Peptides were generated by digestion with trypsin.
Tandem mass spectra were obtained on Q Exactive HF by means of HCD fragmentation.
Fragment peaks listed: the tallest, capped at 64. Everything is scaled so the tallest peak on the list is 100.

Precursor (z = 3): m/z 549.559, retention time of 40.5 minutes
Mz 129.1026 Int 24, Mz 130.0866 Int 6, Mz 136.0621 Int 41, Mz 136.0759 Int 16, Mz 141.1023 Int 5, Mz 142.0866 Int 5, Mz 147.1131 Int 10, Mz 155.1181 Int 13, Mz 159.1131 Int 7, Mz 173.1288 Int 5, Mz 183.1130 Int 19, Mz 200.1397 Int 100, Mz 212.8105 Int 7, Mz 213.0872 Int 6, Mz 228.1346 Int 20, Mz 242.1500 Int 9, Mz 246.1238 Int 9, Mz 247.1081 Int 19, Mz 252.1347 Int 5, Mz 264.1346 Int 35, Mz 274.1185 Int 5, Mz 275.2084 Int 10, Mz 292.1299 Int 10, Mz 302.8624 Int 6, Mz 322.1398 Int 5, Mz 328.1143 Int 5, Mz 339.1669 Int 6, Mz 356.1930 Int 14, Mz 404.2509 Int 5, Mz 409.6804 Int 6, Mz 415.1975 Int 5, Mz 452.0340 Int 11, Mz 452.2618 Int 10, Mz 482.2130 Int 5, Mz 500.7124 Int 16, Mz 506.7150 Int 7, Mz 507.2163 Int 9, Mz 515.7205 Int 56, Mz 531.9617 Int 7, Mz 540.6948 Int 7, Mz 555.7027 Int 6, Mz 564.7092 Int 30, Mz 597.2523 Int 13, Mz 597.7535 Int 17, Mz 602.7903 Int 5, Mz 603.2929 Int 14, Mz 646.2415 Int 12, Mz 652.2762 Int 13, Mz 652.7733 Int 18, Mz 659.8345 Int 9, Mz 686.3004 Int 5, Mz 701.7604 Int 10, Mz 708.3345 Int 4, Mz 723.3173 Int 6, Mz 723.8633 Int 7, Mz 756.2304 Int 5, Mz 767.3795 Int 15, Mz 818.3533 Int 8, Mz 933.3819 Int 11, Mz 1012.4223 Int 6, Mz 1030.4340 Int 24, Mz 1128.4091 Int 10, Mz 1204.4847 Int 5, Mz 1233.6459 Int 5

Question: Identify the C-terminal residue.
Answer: Lysine, i.e. K.

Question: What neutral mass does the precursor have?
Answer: 1645.655 Da, the result of (m/z minus 1.00728) times 3.

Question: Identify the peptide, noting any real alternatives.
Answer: NLQYPDDS(ph)DDEKK [99%]

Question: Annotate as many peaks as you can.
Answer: 200.1397 a2, 515.7205 y9-H3PO4(2+), 264.1346 int QY-CO, 564.7092 y9(2+), 129.1026 y1-H2O, 1030.4340 y9-H3PO4, 228.1346 b2, 597.7535 y10-H3PO4(2+) M+1, 136.0759 Y immonium, 356.1930 b3, 597.2523 y10-H3PO4(2+), 646.2415 y10(2+), 933.3819 y8-H3PO4, 292.1299 int QY, 147.1131 y1, 701.7604 y11-NH3(2+), 275.2084 y2, 242.1500 int LQ, 818.3533 y7-H3PO4, 555.7027 y9-H2O(2+), 130.0866 y1-NH3, 409.6804 y7-H3PO4(2+), 339.1669 b3-NH3, 213.0872 int PD, 328.1143 int PDD, 404.2509 y3

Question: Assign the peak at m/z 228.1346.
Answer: That peak, m/z 228.1346, is b2: the first 2 residues (NL), charge 1+.

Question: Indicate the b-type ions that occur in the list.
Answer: b2 and b3.

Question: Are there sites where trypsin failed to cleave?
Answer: 1, namely after K12.